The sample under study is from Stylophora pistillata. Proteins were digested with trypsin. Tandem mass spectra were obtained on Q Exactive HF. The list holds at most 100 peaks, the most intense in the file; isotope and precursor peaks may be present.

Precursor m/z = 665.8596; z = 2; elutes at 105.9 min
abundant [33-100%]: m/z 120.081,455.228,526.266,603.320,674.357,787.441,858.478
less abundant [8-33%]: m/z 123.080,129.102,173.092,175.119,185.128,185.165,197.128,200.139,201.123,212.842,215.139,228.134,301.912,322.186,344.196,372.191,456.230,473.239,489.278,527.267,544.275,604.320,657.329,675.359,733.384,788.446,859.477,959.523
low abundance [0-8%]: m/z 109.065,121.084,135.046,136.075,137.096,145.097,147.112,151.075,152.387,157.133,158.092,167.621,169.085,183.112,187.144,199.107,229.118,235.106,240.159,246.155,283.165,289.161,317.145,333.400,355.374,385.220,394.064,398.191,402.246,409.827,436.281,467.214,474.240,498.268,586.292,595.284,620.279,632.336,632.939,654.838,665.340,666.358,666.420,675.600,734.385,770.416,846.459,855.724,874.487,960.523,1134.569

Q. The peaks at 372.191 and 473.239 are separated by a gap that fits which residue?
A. Spacing 101.048 -> threonine (T), residue mass 101.048.

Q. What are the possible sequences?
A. [Gln->pyro-Glu]-QFITALANSLNR, probability 0.99

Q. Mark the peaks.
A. 120.081 is immonium F, 121.084 is immonium F iso1, 145.097 is internal TA-CO, 157.133 is internal AL-CO, 158.092 is y1-NH3, 173.092 is internal TA, 175.119 is y1, 183.112 is internal SL-H2O, 185.128 is internal AL, 187.144 is internal IT-CO, 197.128 is internal IT-H2O, 200.139 is internal LN-CO, 201.123 is internal SL, 215.139 is internal IT, 228.134 is internal LN, 289.161 is y2, 344.196 is a3, 372.191 is b3, 385.220 is y3-NH3, 402.246 is y3, 455.228 is b4-H2O, 456.230 is b4-H2O iso1, 473.239 is b4, 474.240 is b4 iso1, 489.278 is y4, 526.266 is b5-H2O, 527.267 is b5-H2O iso1, 544.275 is b5, 586.292 is y5-NH3, 603.320 is y5, 604.320 is y5 iso1, 657.329 is y6-NH3, 674.357 is y6, 675.359 is y6 iso1, 770.416 is y7-NH3, 787.441 is y7, 788.446 is y7 iso1, 858.478 is y8, 859.477 is y8 iso1, 959.523 is y9, 960.523 is y9 iso1

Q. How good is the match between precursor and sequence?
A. The calculated m/z equals 665.8593; accordingly, the error equals +0.4 ppm.

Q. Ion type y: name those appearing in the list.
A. y1, y2, y3, y4, y5, y6, y7, y8 and y9.

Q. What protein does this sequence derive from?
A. Polycystic kidney disease protein 1-like 1 (PKD1L1, A0A2B4SPA5), residues 1248 to 1259.

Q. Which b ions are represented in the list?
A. b3, b4 and b5.